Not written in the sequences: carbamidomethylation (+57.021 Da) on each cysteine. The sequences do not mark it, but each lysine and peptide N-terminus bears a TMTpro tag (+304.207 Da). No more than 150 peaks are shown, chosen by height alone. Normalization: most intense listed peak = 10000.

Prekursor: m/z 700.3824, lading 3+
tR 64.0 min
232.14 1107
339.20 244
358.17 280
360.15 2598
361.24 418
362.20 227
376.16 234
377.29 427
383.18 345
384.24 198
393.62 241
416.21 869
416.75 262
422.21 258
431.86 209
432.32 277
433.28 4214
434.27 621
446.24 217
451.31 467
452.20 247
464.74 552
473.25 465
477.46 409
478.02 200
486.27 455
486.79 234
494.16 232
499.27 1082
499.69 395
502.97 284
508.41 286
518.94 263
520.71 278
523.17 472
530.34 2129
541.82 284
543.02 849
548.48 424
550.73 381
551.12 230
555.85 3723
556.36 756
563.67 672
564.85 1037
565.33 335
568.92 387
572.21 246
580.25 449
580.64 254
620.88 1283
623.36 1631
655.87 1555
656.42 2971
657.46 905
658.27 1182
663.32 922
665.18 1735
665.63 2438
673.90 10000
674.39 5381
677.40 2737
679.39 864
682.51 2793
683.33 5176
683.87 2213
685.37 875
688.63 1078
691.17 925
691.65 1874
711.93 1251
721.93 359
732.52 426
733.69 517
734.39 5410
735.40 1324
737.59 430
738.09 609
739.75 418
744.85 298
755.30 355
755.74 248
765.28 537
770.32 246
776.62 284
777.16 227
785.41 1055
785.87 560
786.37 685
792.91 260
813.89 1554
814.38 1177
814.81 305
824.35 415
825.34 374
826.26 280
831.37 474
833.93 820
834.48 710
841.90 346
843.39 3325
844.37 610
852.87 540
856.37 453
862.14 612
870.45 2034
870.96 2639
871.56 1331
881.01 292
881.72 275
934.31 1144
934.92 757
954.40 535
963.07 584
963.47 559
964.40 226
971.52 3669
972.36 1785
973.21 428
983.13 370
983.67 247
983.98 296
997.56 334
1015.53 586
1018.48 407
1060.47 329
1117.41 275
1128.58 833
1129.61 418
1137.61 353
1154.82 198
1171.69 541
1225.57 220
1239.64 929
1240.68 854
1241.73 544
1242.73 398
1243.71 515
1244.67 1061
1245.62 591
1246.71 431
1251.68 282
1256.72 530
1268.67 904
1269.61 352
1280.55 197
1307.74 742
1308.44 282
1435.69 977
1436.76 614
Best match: QPFGPPSIQGQQGIQGR (99%)
Modified residues: only the fixed ones | Calculated monoisotopic mass: 2098.1244 Da | Intensity explained: 45% | Backbone bonds with an ion: 12 of 16 | Species: Streptomyces formicae | Precursor neutral mass: 2098.125 Da | Order not shown by the fragments: P2-F3, G10-Q11, Q12-G13, G16-R17
Explained peaks: {"232.14": "y2 +GR", "360.15": "y3 +Q", "473.25": "y4 +I", "658.27": "y6 +QG", "843.39": "y8 +GQ", "422.21": "y8^2+", "971.52": "y9 +Q", "486.27": "y9^2+", "543.02": "y10^2+ +I", "1171.69": "y11 +S", "1268.67": "y12 +P", "683.33": "y13^2+ +P", "711.93": "y14^2+ +G", "833.93": "y16^2+ +PF", "433.28": "b1 +Q", "677.40": "b3 +PF", "734.39": "b4 +G", "416.21": "b5^2+ +P", "1015.53": "b7 +PS", "1128.58": "b8 +I", "564.85": "b8^2+", "1256.72": "b9 +Q", "813.89": "b13^2+", "870.96": "b14^2+ +I", "674.39": "y13-H2O^2+", "997.56": "b7-H2O", "555.85": "b8-H2O^2+", "1239.64": "b9-NH3", "530.34": "y5 or b2", "785.41": "y15^2+ or b12^2+", "361.24": "y3 iso1", "434.27": "b1 iso1", "735.40": "b4 iso1", "844.37": "y8 iso1", "972.36": "y9 iso1", "1129.61": "b8 iso1", "1240.68": "b9-NH3 iso1", "1269.61": "y12 iso1"}

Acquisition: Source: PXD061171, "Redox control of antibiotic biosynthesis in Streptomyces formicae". The sample was taken from Streptomyces formicae. The sample: material: whole-cell biomass; medium: SFM agar; time: 5 days growth. enzyme=trypsin. The measurements used Orbitrap Eclipse as the mass spectrometer and CID for fragmentation. Low-resolution MS/MS; allow 0.5 m/z on fragment masses.